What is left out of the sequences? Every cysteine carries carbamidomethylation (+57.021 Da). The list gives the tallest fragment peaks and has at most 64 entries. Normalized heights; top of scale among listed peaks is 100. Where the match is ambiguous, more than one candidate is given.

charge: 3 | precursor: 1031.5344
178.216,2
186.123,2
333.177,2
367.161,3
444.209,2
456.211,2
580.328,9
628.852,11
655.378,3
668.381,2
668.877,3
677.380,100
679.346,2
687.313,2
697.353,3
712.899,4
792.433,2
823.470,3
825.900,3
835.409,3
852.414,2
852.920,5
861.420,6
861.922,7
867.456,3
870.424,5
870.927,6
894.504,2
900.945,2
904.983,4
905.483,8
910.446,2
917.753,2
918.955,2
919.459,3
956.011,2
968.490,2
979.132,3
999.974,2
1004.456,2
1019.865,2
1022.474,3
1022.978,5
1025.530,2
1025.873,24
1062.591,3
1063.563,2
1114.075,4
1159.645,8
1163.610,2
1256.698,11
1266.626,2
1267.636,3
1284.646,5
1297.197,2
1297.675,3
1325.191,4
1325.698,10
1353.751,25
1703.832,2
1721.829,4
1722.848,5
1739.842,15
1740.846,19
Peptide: EEGKGPVAVTGASTPEGTAPPPPAAPAPPKGEK
Reliability: 0.90
Mods: none
Molecular formula: C136H218N36O46
Mass error: -0.4 ppm
Bonds covered: 14 of 32
Precursor neutral mass: 3091.581 Da
Residues the ladder does not order: E1-K4, G5-V7, A8-V9, T10-G11, A12-T14, P15-T18, P23-A24, P26-A27, P28-K30, G31-K33
Interpreted peaks:
178.216,2 [?]
186.123,2 [internal GK]
333.177,2 [y3]
367.161,3 [?]
444.209,2 [b4]
456.211,2 [internal PEGTA]
580.328,9 [y12^2]
628.852,11 [y13^2]
655.378,3 [y6]
668.381,2 [y14-H2O^2]
668.877,3 [y14-H2O^2 M+1]
677.380,100 [y14^2]
679.346,2 [b7-H2O]
687.313,2 [?]
697.353,3 [b7]
712.899,4 [y15^2]
792.433,2 [?]
823.470,3 [y8]
825.900,3 [b18-H2O^2]
835.409,3 [?]
852.414,2 [?]
852.920,5 [?]
861.420,6 [b19-H2O^2]
861.922,7 [b19-NH3^2]
867.456,3 [b9]
870.424,5 [b19^2]
870.927,6 [b19^2 M+1]
894.504,2 [y9]
900.945,2 [?]
904.983,4 [y19^2]
905.483,8 [y19^2 M+1]
910.446,2 [b20-NH3^2]
917.753,2 [?]
918.955,2 [b20^2]
919.459,3 [b20^2 M+1]
956.011,2 [?]
968.490,2 [?]
979.132,3 [?]
999.974,2 [?]
1004.456,2 [?]
1019.865,2 [?]
1022.474,3 [?]
1022.978,5 [?]
1025.530,2 [b11]
1025.873,24 [?]
1062.591,3 [y11]
1063.563,2 [?]
1114.075,4 [?]
1159.645,8 [y12]
1163.610,2 [?]
1256.698,11 [y13]
1266.626,2 [b14-H2O]
1267.636,3 [b14-H2O M+1]
1284.646,5 [b14]
1297.197,2 [?]
1297.675,3 [?]
1325.191,4 [y29^2]
1325.698,10 [y29^2 M+1]
1353.751,25 [y14]
1703.832,2 [?]
1721.829,4 [b19-H2O]
1722.848,5 [?]
1739.842,15 [b19]
1740.846,19 [b19 M+1]

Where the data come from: Sample details: run type: standard. Acquired with HCD fragmentation. Origin: chemical peptide synthesis.